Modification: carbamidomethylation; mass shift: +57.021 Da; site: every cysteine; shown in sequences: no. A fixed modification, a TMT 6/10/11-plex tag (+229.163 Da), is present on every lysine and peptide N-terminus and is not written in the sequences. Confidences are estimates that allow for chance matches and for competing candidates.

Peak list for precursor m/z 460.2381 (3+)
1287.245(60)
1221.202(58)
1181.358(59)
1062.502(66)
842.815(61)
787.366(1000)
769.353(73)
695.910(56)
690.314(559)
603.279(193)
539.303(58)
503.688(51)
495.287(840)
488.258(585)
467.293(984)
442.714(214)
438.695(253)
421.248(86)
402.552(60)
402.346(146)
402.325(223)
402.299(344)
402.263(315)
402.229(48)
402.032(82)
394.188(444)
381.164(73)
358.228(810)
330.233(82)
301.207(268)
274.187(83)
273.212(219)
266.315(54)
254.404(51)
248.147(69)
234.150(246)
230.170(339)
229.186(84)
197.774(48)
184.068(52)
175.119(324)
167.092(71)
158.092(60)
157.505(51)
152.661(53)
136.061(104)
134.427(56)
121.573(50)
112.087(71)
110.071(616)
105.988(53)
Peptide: AGHPPSDGQQR (99%)
Modified residues: only the fixed ones
Formula: C54[13C]4H92N19[15N]O19
Theoretical neutral mass: 1377.6952 Da
Share of listed intensity explained: 71%
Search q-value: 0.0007
Neutral mass: 1377.692 Da
Stretches of unproven order: G8-Q10
Peak annotations:
y1+ 175.12
y4+ 488.26
y5+ 603.28
y6+ 690.31
y7+ 787.37
y7++ 394.19
y8++ 442.71
b1+ 301.21
b2+ 358.23
b3+ 495.29
b3++ 248.15
y1-NH3+ 158.09
y7-H2O+ 769.35
a1+ 273.21
a2+ 330.23
a3+ 467.29
H immonium 110.07
R-NH3 immonium 112.09
intact tag 230.17

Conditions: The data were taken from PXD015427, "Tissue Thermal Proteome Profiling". Organism: Rattus norvegicus. The proteins underwent trypsin digestion. Instrument used: Q Exactive. Fragmentation used: HCD.